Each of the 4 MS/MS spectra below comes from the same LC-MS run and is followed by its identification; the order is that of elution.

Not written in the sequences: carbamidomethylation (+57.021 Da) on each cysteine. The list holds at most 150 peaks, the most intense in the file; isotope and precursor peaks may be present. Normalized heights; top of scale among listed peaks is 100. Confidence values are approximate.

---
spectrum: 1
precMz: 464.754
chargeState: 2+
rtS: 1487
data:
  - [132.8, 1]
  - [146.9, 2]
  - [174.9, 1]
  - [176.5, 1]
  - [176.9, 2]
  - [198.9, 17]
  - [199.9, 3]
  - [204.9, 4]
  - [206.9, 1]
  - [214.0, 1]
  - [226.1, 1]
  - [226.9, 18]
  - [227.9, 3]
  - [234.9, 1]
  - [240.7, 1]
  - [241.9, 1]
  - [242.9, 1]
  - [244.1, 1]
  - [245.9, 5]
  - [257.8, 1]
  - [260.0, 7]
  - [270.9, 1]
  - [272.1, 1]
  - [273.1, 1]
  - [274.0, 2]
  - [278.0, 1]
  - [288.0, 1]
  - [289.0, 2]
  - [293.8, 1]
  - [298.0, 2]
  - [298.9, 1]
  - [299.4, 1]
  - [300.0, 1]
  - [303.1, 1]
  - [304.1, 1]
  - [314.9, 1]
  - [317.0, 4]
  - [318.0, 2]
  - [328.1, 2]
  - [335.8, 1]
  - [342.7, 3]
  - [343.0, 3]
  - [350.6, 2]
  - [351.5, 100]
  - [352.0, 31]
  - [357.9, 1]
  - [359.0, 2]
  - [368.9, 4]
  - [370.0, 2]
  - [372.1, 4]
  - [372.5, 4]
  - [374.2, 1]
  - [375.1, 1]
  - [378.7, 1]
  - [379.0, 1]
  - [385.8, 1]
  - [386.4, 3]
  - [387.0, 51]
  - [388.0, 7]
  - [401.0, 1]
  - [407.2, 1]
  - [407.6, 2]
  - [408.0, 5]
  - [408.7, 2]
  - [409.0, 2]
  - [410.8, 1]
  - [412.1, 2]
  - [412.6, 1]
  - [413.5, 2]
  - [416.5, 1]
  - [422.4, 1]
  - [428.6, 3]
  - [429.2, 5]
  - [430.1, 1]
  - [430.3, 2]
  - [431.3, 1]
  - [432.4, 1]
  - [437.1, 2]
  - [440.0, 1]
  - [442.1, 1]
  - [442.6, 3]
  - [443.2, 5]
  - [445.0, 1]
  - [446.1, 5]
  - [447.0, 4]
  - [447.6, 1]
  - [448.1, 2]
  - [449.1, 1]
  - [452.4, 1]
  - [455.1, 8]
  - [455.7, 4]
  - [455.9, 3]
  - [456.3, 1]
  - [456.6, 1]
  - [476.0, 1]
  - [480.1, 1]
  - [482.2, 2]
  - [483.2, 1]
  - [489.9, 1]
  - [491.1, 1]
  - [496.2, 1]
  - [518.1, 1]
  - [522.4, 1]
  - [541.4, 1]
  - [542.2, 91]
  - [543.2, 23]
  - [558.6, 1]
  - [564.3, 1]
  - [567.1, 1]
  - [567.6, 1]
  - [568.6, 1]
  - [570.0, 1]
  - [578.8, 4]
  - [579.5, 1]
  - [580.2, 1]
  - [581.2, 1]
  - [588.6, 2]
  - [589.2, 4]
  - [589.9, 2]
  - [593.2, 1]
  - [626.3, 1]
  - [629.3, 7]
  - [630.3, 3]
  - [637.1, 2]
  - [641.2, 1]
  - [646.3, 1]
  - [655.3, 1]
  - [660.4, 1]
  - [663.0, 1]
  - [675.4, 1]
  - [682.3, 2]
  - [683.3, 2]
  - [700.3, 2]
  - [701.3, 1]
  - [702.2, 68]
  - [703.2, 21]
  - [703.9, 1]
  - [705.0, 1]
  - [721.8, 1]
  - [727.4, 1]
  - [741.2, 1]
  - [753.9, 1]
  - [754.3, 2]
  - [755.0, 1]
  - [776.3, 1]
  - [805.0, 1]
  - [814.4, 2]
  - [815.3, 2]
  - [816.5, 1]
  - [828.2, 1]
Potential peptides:
  LLCPQAAR, high
Calculated mass: 927.4960 Da
Explained intensity: 60%
Cleavages seen: 5 of 7
Stretches of unproven order: P4-Q5, A7-R8
Explained peaks:
- a2, 198.9
- b2, 226.9
- y2, 245.9
- y3, 317.0
- y6^2+, 351.5
- a3, 359.0
- b3, 387.0
- b3 isotope, 388.0
- y7^2+, 408.0
- y5, 542.2
- y5 isotope, 543.2
- y6, 702.2
- y6 isotope, 703.2

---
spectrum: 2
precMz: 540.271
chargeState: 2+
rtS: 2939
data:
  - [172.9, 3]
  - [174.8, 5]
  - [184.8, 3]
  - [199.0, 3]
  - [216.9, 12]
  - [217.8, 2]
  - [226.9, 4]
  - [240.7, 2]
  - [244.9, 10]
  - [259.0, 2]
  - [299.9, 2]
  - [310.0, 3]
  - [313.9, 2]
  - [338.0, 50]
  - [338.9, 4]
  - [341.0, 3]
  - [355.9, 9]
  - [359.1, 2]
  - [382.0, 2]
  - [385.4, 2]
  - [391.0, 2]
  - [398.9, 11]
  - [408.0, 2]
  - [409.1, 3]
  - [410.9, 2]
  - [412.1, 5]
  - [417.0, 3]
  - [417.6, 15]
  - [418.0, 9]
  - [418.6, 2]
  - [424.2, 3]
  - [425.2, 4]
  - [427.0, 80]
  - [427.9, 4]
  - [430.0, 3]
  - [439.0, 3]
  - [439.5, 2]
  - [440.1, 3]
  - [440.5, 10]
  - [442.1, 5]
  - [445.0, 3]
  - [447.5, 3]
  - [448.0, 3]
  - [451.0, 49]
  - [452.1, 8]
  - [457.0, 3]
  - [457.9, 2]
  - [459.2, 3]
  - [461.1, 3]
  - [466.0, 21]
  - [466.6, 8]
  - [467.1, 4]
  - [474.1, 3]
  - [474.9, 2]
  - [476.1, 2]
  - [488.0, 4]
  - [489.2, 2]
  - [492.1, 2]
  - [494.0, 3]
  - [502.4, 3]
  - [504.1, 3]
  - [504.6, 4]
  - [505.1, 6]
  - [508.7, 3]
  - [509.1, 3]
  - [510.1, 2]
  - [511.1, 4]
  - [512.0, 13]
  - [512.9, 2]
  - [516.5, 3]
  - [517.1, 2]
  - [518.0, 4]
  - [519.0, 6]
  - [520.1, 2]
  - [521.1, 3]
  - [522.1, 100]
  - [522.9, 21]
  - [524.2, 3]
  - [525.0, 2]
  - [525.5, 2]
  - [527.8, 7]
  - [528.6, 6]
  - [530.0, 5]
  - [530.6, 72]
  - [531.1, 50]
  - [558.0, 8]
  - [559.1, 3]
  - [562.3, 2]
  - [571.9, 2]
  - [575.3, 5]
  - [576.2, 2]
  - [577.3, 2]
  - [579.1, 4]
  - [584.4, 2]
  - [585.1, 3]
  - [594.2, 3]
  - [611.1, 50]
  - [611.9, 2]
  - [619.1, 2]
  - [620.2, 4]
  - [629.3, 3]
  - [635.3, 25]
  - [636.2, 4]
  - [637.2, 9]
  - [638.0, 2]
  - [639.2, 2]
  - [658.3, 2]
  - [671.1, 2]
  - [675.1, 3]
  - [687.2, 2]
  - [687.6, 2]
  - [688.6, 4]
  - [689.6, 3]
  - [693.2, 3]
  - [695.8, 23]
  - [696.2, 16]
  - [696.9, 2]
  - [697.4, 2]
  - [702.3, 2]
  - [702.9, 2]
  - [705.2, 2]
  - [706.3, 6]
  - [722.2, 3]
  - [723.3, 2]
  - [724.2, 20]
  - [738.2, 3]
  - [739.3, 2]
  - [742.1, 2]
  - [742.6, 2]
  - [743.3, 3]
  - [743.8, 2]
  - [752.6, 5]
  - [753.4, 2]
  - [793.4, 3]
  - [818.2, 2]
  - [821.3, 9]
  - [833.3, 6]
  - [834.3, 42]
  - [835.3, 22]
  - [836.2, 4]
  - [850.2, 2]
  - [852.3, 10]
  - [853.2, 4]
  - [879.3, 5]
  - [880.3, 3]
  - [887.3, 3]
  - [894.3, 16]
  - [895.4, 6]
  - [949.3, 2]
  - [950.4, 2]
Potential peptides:
  EEDALALYR, high
Calculated mass: 1078.5295 Da
Explained intensity: 44%
Cleavages seen: 6 of 8
Stretches of unproven order: Y8-R9
Explained peaks:
- b2, 259.0
- y2, 338.0
- b3-H2O, 355.9
- b4-H2O, 427.0
- b4-H2O isotope, 427.9
- b4, 445.0
- y3, 451.0
- y3 isotope, 452.1
- y8-H2O^2+, 466.6
- y4, 522.1
- y4 isotope, 522.9
- precursor-H2O^2+, 531.1
- b5, 558.0
- b5 isotope, 559.1
- b6-H2O, 611.1
- b6-H2O isotope, 611.9
- y5, 635.3
- y5 isotope, 636.2
- y6, 706.3
- b7-H2O, 724.2
- y7, 821.3
- b8-H2O, 887.3

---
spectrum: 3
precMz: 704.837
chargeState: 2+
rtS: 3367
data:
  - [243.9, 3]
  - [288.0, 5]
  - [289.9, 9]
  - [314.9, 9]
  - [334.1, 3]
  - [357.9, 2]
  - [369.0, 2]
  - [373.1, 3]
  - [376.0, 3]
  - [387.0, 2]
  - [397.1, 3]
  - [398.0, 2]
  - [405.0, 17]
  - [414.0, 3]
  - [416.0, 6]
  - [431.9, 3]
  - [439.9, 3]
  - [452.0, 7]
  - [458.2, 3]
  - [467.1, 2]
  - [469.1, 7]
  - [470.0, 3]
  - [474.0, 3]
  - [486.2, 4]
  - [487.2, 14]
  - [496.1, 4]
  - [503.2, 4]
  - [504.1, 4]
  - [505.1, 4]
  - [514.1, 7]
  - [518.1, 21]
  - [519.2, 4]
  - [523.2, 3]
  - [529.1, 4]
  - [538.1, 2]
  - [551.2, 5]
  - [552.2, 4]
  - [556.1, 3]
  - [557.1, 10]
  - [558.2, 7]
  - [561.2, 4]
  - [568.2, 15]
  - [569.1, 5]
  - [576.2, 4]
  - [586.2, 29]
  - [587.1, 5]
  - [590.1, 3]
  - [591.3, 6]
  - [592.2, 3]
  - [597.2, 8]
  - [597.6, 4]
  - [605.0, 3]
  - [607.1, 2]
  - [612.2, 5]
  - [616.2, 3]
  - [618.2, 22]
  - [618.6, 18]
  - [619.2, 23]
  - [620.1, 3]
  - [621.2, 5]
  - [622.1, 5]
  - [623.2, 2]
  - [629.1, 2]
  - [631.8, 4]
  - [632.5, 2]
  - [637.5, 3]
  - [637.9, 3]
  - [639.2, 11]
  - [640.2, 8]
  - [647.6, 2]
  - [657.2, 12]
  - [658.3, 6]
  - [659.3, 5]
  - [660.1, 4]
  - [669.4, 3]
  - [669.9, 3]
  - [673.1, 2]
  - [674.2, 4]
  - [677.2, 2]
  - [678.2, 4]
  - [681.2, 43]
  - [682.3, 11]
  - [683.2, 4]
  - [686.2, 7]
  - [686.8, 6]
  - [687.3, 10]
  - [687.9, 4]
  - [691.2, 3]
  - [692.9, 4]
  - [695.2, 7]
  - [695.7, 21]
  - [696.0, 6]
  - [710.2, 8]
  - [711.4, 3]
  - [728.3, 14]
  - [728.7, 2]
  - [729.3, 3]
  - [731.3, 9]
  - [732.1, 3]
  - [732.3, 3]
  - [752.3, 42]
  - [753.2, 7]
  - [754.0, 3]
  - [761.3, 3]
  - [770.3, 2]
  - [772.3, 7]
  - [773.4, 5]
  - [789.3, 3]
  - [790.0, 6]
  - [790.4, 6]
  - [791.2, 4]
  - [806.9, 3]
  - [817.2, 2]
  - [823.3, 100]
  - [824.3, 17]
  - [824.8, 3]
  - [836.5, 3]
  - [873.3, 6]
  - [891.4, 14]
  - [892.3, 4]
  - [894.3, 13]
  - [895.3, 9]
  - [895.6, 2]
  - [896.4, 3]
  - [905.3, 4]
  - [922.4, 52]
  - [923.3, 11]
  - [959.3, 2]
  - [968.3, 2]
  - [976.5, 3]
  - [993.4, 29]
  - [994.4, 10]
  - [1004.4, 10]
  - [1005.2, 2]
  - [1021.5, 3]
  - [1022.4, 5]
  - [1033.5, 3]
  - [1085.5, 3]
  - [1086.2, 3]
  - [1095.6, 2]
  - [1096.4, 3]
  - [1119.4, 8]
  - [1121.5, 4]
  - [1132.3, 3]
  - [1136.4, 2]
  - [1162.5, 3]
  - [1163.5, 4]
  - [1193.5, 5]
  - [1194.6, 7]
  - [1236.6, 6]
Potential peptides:
  TADQAVAAYLDDR, high
Calculated mass: 1407.6630 Da
Explained intensity: 55%
Cleavages seen: 10 of 12
Stretches of unproven order: T1-A2, D12-R13
Explained peaks:
- b3, 288.0
- y2, 289.9
- y3, 405.0
- b4, 416.0
- b5-H2O, 469.1
- b5-H2O isotope, 470.0
- b5, 487.2
- y4, 518.1
- y4 isotope, 519.2
- b6-H2O, 568.2
- b6, 586.2
- b6 isotope, 587.1
- y11^2+, 619.2
- b7-H2O, 639.2
- b7, 657.2
- b7 isotope, 658.3
- y5, 681.2
- y5 isotope, 682.3
- precursor-H2O^2+, 695.7
- b8-H2O, 710.2
- b8-H2O isotope, 711.4
- b8, 728.3
- y6, 752.3
- y6 isotope, 753.2
- y7, 823.3
- y7 isotope, 824.3
- b9-H2O, 873.3
- b9, 891.4
- b9 isotope, 892.3
- y8-NH3, 905.3
- y8, 922.4
- y8 isotope, 923.3
- y9, 993.4
- y9 isotope, 994.4
- b10, 1004.4
- b11, 1119.4
- y10, 1121.5

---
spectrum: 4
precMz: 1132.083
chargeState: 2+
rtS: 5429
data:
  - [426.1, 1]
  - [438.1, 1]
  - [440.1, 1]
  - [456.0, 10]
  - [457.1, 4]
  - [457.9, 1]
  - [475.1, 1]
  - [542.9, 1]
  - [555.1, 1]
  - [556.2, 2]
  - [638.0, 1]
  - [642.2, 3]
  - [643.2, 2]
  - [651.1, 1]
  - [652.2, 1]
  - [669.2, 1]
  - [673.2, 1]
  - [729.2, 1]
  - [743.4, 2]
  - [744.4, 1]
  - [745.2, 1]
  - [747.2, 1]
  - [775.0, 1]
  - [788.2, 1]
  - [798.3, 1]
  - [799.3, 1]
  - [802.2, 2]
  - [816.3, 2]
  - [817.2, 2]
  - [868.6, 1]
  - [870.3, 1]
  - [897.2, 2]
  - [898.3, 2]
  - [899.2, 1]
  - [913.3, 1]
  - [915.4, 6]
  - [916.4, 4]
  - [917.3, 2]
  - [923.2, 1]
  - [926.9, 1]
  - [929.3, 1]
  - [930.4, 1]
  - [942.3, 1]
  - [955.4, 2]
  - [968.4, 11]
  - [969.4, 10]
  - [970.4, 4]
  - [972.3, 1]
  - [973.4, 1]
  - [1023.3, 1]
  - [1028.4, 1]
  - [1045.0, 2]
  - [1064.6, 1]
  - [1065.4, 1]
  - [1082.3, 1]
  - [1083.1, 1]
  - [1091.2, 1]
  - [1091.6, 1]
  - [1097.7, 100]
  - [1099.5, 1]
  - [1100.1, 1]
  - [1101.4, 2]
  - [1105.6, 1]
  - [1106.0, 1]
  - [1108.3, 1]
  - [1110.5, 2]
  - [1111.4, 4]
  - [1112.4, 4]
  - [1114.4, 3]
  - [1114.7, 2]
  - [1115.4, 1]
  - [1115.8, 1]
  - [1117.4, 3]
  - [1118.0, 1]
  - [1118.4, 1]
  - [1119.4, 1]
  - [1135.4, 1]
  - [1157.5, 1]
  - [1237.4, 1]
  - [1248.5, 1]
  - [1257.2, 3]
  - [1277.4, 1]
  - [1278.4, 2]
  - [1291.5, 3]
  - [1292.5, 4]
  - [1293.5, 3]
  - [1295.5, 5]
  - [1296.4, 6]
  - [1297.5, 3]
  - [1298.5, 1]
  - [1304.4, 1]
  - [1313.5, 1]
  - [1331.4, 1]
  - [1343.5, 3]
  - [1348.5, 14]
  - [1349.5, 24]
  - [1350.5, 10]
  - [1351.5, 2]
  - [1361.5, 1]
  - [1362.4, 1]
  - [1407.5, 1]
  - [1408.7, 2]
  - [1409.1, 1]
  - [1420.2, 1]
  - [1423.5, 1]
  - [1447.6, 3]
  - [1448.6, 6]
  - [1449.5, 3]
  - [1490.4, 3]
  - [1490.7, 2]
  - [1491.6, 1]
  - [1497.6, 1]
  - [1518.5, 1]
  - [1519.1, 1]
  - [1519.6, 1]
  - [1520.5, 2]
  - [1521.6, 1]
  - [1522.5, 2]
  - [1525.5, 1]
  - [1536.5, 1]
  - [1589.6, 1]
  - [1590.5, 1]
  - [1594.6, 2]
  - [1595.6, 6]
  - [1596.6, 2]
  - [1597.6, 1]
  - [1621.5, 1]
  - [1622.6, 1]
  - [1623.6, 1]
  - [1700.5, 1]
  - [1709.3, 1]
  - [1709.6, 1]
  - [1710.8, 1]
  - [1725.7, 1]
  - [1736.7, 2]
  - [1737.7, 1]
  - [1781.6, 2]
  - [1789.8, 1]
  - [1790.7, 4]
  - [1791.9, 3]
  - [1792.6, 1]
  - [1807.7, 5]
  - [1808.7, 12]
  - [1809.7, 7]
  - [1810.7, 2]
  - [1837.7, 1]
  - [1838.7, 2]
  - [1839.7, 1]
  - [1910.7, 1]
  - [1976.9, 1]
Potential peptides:
  GLLAAGGEFVGYCPQTSVPALR, high
Calculated mass: 2262.1467 Da
Explained intensity: 20%
Cleavages seen: 8 of 21
Stretches of unproven order: G1-E8, Y12-C13, P14-Q15, S17-V18, P19-R22
Explained peaks:
- y4, 456.0
- y6, 642.2
- y6 isotope, 643.2
- y7, 743.4
- y7 isotope, 744.4
- b10, 915.4
- b10 isotope, 916.4
- y9, 968.4
- y10-H2O, 1110.5
- y10-NH3, 1111.4
- y10-NH3 isotope, 1112.4
- b12-H2O, 1117.4
- y11, 1291.5
- b13, 1295.5
- y12, 1348.5
- y13, 1447.6
- y14, 1594.6
- b18-NH3, 1790.7
- b18, 1807.7

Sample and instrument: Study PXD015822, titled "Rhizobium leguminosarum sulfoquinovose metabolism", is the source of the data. Taxonomy: Rhizobium cf. leguminosarum. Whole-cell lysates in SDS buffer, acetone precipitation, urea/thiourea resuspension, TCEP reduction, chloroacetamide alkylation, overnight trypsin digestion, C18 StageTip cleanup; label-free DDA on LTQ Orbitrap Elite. Conditions of this sample: material: whole cell lysate; treatment: sulfoquinovose. Digestion protease: trypsin. Tandem mass spectra were obtained on LTQ Orbitrap Elite by means of CID fragmentation. Fragments were measured at unit resolution, so match them within 0.5 m/z.